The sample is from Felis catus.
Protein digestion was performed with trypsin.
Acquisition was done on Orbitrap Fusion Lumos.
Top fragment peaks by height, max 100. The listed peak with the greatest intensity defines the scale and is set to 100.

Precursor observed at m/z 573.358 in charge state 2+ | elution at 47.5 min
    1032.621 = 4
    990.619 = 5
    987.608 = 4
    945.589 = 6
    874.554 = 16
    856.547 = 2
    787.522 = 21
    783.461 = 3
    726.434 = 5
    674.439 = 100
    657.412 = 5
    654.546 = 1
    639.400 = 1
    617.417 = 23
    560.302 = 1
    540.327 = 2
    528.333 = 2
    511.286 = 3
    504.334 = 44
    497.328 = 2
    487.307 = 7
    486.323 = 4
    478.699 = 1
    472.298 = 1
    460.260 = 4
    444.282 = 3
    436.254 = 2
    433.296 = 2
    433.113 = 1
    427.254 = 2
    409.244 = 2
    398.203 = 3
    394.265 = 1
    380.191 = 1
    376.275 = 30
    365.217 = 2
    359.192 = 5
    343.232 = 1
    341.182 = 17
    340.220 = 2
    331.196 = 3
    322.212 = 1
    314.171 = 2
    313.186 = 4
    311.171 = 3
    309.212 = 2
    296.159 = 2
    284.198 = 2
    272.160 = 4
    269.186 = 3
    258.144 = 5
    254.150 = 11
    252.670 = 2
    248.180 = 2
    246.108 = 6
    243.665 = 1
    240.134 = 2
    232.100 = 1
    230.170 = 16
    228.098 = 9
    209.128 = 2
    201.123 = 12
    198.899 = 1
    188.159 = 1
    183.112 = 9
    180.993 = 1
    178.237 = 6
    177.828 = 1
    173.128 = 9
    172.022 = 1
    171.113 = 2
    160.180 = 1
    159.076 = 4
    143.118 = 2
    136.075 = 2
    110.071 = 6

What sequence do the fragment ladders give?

At charge 2+, a precursor m/z of 573.358 gives a neutral mass of 1144.701 Da.

y ladder from the C-terminus, baseline water + proton = 19.018:
y1 376.275: +357.257 = K(+229.16)
y2 504.334: +128.059 = Q
y3 617.417: +113.083 = L/I
y4 674.439: +57.022 = G
y5 787.522: +113.083 = L/I
y6 874.554: +87.032 = S
y7 945.589: +71.035 = A
y8 1032.621: +87.032 = S
Remainder from the last y ion to MH+: 113.09 = L/I

b ladder, read from the N-terminal end, beginning with a proton (1.007):
b2 201.123: +200.116 = a gap that may be L/I + S, or T + V (this step gives no order)
b3 272.160: +71.037 = A
b4 359.192: +87.032 = S

With a calculated mass of 1144.702 Da, ISASLGLQK[+229.1629] is the matched peptide. Telling L from I takes more than these masses.

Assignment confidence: 99%
Annotation: 376.275 [y1 +K[+229.1629]] | 504.334 [y2 +Q] | 617.417 [y3 +L] | 674.439 [y4 +G] | 787.522 [y5 +L] | 394.265 [y5²⁺] | 874.554 [y6 +S] | 945.589 [y7 +A] | 1032.621 [y8 +S] | 201.123 [b2 +IS] | 272.160 [b3 +A] | 359.192 [b4 +S] | 486.323 [y2-H2O] | 487.307 [y2-NH3] | 657.412 [y4-NH3] | 856.547 [y6-H2O] | 183.112 [b2-H2O] | 254.150 [b3-H2O] | 341.182 [b4-H2O] | 511.286 [b6-H2O] | 173.128 [a2] | 331.196 [a4] | 143.118 [LG-CO internal] | 159.076 [SA internal] | 171.113 [LG internal] | 228.098 [SAS-H2O internal] | 240.134 [SLG-H2O internal] | 246.108 [SAS internal] | 258.144 [SLG internal] | 284.198 [LGL internal] | 230.170 [whole tag]